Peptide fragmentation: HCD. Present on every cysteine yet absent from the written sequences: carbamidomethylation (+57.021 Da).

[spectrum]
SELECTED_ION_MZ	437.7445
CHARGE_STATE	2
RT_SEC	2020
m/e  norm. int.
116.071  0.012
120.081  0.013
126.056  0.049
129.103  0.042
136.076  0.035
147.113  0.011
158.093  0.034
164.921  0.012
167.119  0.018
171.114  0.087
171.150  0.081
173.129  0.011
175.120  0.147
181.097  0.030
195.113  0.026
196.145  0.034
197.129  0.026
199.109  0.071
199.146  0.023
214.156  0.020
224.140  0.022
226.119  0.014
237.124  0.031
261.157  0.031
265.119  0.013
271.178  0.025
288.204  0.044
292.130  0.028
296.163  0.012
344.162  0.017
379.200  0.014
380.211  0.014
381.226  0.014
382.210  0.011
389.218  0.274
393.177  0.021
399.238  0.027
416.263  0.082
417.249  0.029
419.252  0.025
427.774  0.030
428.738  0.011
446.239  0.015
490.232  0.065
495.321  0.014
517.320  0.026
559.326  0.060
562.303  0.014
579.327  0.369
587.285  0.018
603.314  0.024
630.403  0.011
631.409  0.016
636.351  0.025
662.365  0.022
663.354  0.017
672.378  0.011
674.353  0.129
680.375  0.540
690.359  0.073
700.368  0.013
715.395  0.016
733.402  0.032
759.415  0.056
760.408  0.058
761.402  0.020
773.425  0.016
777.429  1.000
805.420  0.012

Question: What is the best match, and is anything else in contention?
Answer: PPTYQIR
Match confidence: almost certain, 99%

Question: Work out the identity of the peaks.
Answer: y1 (175.120), y2 (288.204), y3 (416.263), y4 (579.327), y5 (680.375), y6 (777.429), y6++ (389.218), b2 (195.113), b3 (296.163), b5 (587.285), b6 (700.368), y1-NH3 (158.093), y2-NH3 (271.178), y3-NH3 (399.238), y4-NH3 (562.303), y5-H2O (662.365), y5-NH3 (663.354), y6-H2O (759.415), y6-NH3 (760.408), y6-H2O++ (380.211), a2 (167.119), a6 (672.378), p-H2O++ (428.738), int. PT-CO (171.114), int. PT-H2O (181.097), int. PT (199.109), int. TY-CO (237.124), int. TY (265.119), int. YQ (292.130), int. TYQ (393.177), int. PTYQ (490.232), int. PTYQI (603.314), Y immonium (136.076)

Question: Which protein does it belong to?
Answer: Cytochrome P450 2B6 (CYP2B6, P20813), residues 481 to 487.

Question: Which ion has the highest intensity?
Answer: The peak at m/z 777.429 comes from y6, that is, the last 6 residues (PTYQIR), charge 1+.

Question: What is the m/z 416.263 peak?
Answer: m/z 416.263 corresponds to y3, i.e. the last 3 residues (QIR), charge 1+.